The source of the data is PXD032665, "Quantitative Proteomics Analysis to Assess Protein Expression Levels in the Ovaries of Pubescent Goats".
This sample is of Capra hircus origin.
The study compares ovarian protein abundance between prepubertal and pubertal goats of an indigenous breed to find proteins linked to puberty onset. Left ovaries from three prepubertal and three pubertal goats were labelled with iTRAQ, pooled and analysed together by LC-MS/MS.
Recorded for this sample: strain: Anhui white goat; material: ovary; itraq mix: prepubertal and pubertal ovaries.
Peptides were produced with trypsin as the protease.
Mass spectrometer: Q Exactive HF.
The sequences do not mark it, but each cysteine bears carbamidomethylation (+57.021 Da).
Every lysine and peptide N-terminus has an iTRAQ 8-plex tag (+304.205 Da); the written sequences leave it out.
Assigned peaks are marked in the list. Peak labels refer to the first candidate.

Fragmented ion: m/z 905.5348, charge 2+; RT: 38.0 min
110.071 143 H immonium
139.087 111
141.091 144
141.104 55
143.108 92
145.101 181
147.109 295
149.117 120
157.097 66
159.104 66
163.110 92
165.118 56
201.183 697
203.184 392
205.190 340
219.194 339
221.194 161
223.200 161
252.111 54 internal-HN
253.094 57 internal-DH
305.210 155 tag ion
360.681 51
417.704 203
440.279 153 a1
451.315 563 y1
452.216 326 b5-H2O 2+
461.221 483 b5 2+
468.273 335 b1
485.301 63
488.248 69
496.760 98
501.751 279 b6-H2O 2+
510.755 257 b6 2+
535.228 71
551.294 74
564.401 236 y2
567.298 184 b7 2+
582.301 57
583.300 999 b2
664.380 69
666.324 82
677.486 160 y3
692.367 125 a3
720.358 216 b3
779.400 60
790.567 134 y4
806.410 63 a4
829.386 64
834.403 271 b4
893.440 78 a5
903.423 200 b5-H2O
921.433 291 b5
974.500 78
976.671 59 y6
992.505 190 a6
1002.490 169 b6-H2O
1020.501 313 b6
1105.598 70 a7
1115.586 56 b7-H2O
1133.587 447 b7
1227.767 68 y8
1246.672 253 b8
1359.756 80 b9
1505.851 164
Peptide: YDHNSVLLIK
Conf.: confident
Monoisotopic mass: 1809.0610 Da; Intensity explained: 62%; Residues whose order the peaks leave open: none